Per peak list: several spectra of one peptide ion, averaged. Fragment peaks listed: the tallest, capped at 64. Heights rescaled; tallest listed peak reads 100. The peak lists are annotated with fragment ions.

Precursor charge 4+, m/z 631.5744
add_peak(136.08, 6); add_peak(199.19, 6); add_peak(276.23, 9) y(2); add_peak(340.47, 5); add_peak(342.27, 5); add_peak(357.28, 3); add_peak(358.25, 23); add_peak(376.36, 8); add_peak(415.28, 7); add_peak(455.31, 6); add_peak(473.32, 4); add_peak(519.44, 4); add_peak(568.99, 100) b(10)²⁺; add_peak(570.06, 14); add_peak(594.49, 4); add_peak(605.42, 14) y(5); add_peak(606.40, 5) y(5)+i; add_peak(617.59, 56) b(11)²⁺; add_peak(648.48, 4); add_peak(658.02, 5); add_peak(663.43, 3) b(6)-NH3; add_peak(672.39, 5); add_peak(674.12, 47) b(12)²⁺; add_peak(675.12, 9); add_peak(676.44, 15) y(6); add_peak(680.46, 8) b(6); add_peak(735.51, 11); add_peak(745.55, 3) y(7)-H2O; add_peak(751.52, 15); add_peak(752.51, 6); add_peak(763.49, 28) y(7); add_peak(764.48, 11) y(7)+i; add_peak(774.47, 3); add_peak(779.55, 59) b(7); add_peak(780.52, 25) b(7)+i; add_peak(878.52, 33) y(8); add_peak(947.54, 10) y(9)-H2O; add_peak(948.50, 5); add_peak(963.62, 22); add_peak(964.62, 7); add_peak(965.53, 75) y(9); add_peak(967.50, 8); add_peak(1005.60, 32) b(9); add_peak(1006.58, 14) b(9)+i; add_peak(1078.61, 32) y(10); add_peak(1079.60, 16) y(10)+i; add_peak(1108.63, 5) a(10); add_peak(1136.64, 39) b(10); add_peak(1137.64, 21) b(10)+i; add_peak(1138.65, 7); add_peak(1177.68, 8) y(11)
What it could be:
#1 GHRIESVPEMPLVISDSAESIEK, 99%
Theoretical neutral mass: 2522.2687 Da
Share of listed intensity explained: 77%
Order not shown by the fragments: G1-S6, P8-E9, E19-I21, E22-K23

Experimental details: Species: Zea mays. Fragmentation used: HCD. Fragments were measured at unit resolution, so match them within 0.5 m/z.